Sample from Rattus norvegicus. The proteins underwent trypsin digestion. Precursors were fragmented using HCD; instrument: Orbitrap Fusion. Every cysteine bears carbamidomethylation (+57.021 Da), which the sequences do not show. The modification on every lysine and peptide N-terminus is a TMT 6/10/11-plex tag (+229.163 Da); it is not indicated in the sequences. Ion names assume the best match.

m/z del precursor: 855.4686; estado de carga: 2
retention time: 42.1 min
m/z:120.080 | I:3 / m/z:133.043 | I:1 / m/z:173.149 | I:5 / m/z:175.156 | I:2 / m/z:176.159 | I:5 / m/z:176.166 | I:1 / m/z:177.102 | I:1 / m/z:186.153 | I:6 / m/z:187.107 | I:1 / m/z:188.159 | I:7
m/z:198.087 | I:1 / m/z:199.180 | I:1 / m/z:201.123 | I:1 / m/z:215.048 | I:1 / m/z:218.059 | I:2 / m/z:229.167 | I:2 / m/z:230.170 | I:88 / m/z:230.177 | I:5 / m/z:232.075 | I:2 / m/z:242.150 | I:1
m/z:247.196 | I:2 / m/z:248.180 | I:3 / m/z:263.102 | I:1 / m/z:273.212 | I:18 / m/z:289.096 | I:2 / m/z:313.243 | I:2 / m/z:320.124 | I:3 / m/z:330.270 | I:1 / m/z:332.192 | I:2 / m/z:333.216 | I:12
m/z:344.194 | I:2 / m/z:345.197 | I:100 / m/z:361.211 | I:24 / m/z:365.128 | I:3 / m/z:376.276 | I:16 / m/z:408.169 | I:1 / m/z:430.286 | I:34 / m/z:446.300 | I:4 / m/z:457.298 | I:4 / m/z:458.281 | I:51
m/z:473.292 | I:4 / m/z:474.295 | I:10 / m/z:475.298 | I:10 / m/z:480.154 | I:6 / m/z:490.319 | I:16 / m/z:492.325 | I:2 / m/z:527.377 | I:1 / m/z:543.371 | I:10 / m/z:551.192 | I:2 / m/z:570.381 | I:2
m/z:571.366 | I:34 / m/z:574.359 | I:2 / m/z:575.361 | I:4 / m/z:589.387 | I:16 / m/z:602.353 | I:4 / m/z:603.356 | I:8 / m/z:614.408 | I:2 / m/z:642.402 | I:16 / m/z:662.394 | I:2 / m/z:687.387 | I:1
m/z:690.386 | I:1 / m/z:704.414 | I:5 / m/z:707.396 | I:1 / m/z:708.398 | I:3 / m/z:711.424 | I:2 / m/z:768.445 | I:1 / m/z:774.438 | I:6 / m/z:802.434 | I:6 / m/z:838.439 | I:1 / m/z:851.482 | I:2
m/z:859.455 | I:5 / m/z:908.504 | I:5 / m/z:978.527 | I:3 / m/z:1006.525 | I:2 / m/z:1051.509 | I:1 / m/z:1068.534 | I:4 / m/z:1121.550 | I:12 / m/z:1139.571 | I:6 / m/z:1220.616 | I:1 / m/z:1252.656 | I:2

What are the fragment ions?
376.276 = y1 +K | 490.319 = y2 +N | 589.387 = y3 +V | 704.414 = y4 +D | 851.482 = y5 +F | 908.504 = y6 +G | 1068.534 = y7 +C | 1139.571 = y8 +A | 1252.656 = y9 +I | 345.197 = b1 +D | 458.281 = b2 +I | 571.366 = b3 +I | 642.402 = b4 +A | 802.434 = b5 +C | 859.455 = b6 +G | 1006.525 = b7 +F | 1121.550 = b8 +D | 1220.616 = b9 +V | 473.292 = y2-NH3 | 687.387 = y4-NH3 | 1051.509 = y7-NH3 | 430.286 = a2 | 543.371 = a3 | 614.408 = a4 | 774.438 = a5 | 978.527 = a7 | 218.059 = int. CG | 232.075 = int. AC | 263.102 = int. FD | 289.096 = int. ACG | 320.124 = int. GFD | 365.128 = int. CGF | 480.154 = int. CGFD | 120.080 = Imm-F | 133.043 = Imm-C(cam) | 230.170 = intact tag

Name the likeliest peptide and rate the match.
DIIACGFDVNK
Match probability: 0.99

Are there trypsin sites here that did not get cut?
Count: 0.

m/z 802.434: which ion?
m/z: 802.434 | Ion: b5 | Description: the first 5 residues (DIIAC), charge 1+

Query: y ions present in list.
y1, y2, y3, y4, y5, y6, y7, y8 and y9.